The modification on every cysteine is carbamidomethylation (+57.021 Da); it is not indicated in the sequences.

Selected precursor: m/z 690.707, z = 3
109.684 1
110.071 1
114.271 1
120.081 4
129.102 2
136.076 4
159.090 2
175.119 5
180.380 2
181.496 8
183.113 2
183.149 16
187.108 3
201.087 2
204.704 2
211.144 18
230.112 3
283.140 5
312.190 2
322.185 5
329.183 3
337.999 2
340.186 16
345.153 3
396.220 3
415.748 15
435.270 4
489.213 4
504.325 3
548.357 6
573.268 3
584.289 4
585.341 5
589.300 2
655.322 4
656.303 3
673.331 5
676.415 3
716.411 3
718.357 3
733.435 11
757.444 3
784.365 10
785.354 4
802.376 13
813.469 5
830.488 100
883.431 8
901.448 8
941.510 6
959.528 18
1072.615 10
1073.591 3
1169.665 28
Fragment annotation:
imm F 120.081
y1 175.119
internal PL-CO 183.149
internal AE 201.087
internal PL 211.144
b2 230.112
internal PGQ 283.140
y2 322.185
b3 329.183
internal PLE 340.186
y7²⁺ 415.748
y3 435.270
b4 489.213
y4 548.357
b5-H2O 584.289
y10²⁺ 585.341
b6-H2O 655.322
b6-NH3 656.303
b6 673.331
y5 676.415
y6-NH3 716.411
y6 733.435
b7-H2O 784.365
b7-NH3 785.354
b7 802.376
y7-NH3 813.469
y7 830.488
b8-H2O 883.431
b8 901.448
y8-H2O 941.510
y8 959.528
y9 1072.615
y10 1169.665
Best match: QTVCIAEVPLEPGQLIFR (0.99)
Modified residues: only the fixed ones
Matched intensity: 86%
Backbone bonds with an ion: 15 of 17
From protein: Histone lysine methyltransferase, SET, putative (TGME49_292170, S8F0I2)
Position in protein: 323-340
Observed mass: 2069.099 Da
Stretches of unproven order: Q1-T2, I5-A6

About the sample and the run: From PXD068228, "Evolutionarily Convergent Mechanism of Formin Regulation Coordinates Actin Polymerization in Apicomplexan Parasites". The sample is from Toxoplasma gondii ME49. The digestion used trypsin. Mass spectrometer used: Orbitrap Eclipse.